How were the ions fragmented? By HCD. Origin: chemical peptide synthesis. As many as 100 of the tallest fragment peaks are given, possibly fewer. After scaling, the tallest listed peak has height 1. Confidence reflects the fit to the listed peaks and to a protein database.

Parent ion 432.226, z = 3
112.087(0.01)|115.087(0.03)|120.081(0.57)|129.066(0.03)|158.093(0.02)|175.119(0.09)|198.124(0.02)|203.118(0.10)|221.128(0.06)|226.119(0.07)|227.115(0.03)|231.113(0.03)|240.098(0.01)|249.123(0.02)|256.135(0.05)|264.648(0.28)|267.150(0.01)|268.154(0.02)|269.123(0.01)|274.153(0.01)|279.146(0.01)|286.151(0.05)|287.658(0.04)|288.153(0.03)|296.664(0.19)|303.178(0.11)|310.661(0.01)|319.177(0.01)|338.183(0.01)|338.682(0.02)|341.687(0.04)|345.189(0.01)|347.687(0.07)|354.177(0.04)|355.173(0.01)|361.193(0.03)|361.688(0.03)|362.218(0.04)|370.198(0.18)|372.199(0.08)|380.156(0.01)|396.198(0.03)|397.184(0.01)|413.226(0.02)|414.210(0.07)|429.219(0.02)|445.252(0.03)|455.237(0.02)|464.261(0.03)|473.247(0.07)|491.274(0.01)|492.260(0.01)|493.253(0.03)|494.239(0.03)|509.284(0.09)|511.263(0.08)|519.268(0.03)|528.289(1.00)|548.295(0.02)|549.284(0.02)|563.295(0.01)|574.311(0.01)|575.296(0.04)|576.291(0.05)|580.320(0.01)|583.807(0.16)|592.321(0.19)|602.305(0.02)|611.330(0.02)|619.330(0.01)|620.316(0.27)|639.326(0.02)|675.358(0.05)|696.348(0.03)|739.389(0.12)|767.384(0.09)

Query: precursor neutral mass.
That works out to 1293.656 Da: (m/z − 1.00728) × 3.

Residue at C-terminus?
Arginine, R.

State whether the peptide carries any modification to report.
No reportable modification.

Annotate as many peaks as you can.
y1 +R (175.119) | y2 +Q (303.178) | y4 +PQ (528.289) | y4 2+ (264.648) | y5 +F (675.358) | y5 2+ (338.183) | y9 2+ (583.807) | y10 2+ +A (619.330) | b2 +GA (129.066) | b4 +SR (372.199) | b5 +T (473.247) | b6 +F (620.316) | b6 2+ (310.661) | b7 +F (767.384) | y1-NH3 (158.093) | y2-NH3 (286.151) | y3-H2O (413.226) | y3-NH3 (414.210) | y4-NH3 (511.263) | y4-NH3 2+ (256.135) | y9-NH3 2+ (575.296) | b4-NH3 (355.173) | b5-H2O (455.237) | b6-H2O (602.305) | a5 (445.252) | a6 (592.321) | a7 (739.389) | int PQ-CO (198.124) | int TF-CO (221.128) | int PQ (226.119) | int TF-H2O (231.113) | int TF (249.123) | int SRT (345.189) | int PQQ (354.177) | int SRTF (492.260) | imm(R-NH3) (112.087) | imm(F) (120.081)

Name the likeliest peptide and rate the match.
1) GASRTFFPQQR (confident, 99%)

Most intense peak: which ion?
mz=528.289; ion=y4; description=the last 4 residues (PQQR), charge 1+

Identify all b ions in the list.
b2, b4, b5, b6 and b7.